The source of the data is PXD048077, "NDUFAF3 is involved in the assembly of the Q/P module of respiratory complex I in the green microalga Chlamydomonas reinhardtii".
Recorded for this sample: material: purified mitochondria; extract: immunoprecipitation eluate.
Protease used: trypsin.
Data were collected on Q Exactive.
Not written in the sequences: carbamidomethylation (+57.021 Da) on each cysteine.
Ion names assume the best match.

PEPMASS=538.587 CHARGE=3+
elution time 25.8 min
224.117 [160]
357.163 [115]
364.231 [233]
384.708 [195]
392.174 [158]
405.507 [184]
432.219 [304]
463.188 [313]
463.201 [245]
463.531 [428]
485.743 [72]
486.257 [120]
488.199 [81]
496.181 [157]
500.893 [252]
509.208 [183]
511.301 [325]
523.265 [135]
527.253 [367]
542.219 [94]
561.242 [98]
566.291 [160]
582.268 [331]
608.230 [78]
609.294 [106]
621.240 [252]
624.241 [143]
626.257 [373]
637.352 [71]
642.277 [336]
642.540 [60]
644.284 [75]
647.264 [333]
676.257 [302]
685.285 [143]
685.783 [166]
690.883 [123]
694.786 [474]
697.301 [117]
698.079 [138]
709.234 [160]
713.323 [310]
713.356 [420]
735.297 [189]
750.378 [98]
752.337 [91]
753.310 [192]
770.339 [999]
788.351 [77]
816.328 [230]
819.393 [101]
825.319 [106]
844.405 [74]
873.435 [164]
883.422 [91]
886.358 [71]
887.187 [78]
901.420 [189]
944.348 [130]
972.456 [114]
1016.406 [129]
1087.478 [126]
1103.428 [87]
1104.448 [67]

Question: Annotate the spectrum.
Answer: y4 at 527.253 | y5 +D at 642.277 | y6 +A at 713.323 | y6++ at 357.163 | y7 +G at 770.339 | y9 +DM at 1016.406 | y10 +S at 1103.428 | b3 +LIH at 364.231 | b4 +F at 511.301 | b6 +SD at 713.356 | b7 +M at 844.405 | b8 +G at 901.420 | b9 +A at 972.456 | b10 +D at 1087.478 | y7-H2O at 752.337 | y7-NH3 at 753.310 | y12-H2O++ at 685.285 | y12-NH3++ at 685.783 | b8-H2O at 883.422

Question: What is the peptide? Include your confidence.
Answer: LIHFSDMGADENHK, 0.99

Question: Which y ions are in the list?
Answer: y4, y5, y6, y7, y9 and y10.

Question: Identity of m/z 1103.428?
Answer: The peak at m/z 1103.428 belongs to y10, i.e. the last 10 residues (SDMGADENHK), charge 1+.

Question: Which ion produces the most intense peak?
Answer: The peak at m/z 770.339 belongs to y7, i.e. the last 7 residues (GADENHK), charge 1+.

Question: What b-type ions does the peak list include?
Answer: b3, b4, b6, b7, b8, b9 and b10.